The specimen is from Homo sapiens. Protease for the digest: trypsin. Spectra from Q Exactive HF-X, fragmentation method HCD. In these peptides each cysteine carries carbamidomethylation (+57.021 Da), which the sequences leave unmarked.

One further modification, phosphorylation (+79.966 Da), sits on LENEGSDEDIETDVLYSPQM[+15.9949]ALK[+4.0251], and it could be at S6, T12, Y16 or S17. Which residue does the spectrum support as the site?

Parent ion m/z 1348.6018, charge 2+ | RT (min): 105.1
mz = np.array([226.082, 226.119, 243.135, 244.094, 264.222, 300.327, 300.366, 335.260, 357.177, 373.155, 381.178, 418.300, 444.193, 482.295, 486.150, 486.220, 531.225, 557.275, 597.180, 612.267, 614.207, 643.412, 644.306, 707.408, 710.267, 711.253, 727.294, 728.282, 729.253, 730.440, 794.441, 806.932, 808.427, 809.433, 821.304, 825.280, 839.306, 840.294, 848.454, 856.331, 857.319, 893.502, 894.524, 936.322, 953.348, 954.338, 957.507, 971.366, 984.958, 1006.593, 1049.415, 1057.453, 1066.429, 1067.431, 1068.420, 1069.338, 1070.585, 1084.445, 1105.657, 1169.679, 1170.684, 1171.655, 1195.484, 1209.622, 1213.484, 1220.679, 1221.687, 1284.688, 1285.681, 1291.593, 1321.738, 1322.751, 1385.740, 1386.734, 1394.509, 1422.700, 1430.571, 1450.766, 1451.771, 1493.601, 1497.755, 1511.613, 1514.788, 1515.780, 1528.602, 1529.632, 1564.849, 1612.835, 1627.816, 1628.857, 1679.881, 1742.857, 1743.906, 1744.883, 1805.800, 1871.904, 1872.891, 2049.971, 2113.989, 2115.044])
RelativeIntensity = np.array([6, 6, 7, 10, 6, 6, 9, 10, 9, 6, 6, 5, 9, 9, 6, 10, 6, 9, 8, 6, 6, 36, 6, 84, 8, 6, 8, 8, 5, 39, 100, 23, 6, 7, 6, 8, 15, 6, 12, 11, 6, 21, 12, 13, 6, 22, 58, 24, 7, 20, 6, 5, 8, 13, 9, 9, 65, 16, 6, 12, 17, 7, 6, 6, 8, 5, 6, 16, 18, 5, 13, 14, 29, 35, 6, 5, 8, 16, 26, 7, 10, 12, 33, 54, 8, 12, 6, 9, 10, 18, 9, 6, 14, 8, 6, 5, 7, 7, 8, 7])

S6 is the modified position, so the peptide reads LENEGS[+79.9663]DEDIETDVLYSPQM[+15.9949]ALK[+4.0251]. b9 at 1069.338, y12 at 1385.740 and y13 at 1514.788: consistent with S6, not with T12. The observation of y8 at 957.507, y9 at 1070.585 and y13 at 1514.788 is consistent with S6 and inconsistent with Y16. The modification must be on S6, not on S17, to fit y7 at 794.441, y8 at 957.507 and y9 at 1070.585.

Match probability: 99%
Peak annotations:
264.222 y2
335.260 y3
482.295 y4
707.408 y6
794.441 y7
957.507 y8
1070.585 y9
1284.688 y11
1385.740 y12
1514.788 y13
1742.857 y15
1871.904 y16
243.135 b2
357.177 b3
486.220 b4
825.280 b7
1069.338 b9
418.300 y4-CH4SO
643.412 y6-CH4SO
730.440 y7-CH4SO
893.502 y8-CH4SO
1006.593 y9-CH4SO
1105.657 y10-CH4SO
1220.679 y11-CH4SO
1321.738 y12-CH4SO
1497.755 y13-NH3
984.958 y17-H2O++
612.267 b6-H3PO4
727.294 b7-H3PO4
856.331 b8-H3PO4
971.366 b9-H3PO4
1084.445 b10-H3PO4
1213.484 b11-H3PO4
1394.509 b12-H2O
226.082 int EN-H2O
226.119 int PQ
244.094 int EN
373.155 int PQM[+15.9949]
444.193 int PQM[+15.9949]A
557.275 int PQM[+15.9949]AL
1221.687 y11-CH4SO 13C
1285.681 y11 13C
1322.751 y12-CH4SO 13C
1386.734 y12 13C
1515.780 y13 13C